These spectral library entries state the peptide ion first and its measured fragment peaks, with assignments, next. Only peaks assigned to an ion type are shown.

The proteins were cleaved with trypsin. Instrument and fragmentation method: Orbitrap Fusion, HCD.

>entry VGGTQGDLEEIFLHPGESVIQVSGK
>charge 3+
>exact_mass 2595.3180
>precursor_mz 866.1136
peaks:
[204.134,174] (y2+)
[214.119,143] (b3+)
[216.098,143] (int GGT)
[291.167,245] (y3+)
[297.156,225] (b4-H2O+)
[315.167,215] (b4+)
[749.408,199] (y14++)
[860.111,168] (parent-H2O+++)
[870.473,183] (y16++)
[934.993,239] (y17++)
[991.534,215] (y18++)
[992.036,308] (y18++ isotope)
[1049.049,179] (y19++)
[1077.559,894] (y20++)
[1100.596,999] (y11+)
[1133.077,219] (y21-NH3++)
[1141.587,183] (y21++)
[1237.652,437] (y12+)
//
Chance of being right: 99%

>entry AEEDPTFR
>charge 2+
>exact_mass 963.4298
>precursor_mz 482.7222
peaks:
[102.055,227] (imm. E)
[120.081,441] (imm. F)
[173.092,756] (a2+)
[175.119,362] (y1+)
[201.087,535] (b2+)
[260.648,134] (y4++)
[322.188,62] (y2+)
[423.236,69] (y3+)
[520.288,999] (y4+)
[635.316,189] (y5+)
[764.358,428] (y6+)
//
Chance of being right: 99%

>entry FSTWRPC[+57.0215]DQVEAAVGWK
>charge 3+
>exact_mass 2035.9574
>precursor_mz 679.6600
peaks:
[159.092,846] (imm. W)
[207.113,999] (a2+)
[228.134,559] (int AVG)
[235.107,514] (b2+)
[390.214,625] (y3+)
[489.281,289] (y4+)
[631.356,497] (y6+)
[760.399,908] (y7+)
[851.411,365] (y14++)
[859.466,247] (y8+)
[901.935,823] (y15++)
[945.450,663] (y16++)
//
Chance of being right: 99%

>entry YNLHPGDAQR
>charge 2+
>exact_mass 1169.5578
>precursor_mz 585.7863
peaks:
[110.070,419] (imm. H)
[136.075,748] (imm. Y)
[175.117,222] (y1+)
[200.138,46] (int NL-CO)
[223.154,57] (int LH-CO)
[228.133,88] (int NL)
[251.148,84] (int LH)
[278.111,260] (b2+)
[303.175,107] (y2+)
[374.212,172] (y3+)
[390.688,85] (y7++)
[500.258,173] (a4+)
[528.253,157] (b4+)
[546.259,56] (y5+)
[643.311,999] (y6+)
[780.368,165] (y7+)
[893.454,45] (y8+)
//
Chance of being right: 99%

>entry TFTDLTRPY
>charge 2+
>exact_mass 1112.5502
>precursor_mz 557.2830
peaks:
[120.080,297] (imm. F)
[136.075,202] (imm. Y)
[187.143,31] (int LT-CO)
[197.127,47] (int LT-H2O)
[201.122,60] (int DL-CO)
[215.138,59] (int LT)
[217.081,40] (int TD)
[221.127,999] (a2+)
[229.117,28] (int DL)
[249.122,264] (b2+)
[261.124,39] (y2-H2O+)
[279.132,125] (y2+)
[424.217,26] (y7-H2O++)
[435.233,59] (y3+)
[497.751,70] (y8-H2O++)
[536.280,198] (y4+)
[548.274,62] (parent-H2O++)
[649.363,225] (y5+)
[764.390,249] (y6+)
[835.425,55] (b7+)
[847.426,34] (y7-H2O+)
[865.436,857] (y7+)
//
Chance of being right: 99%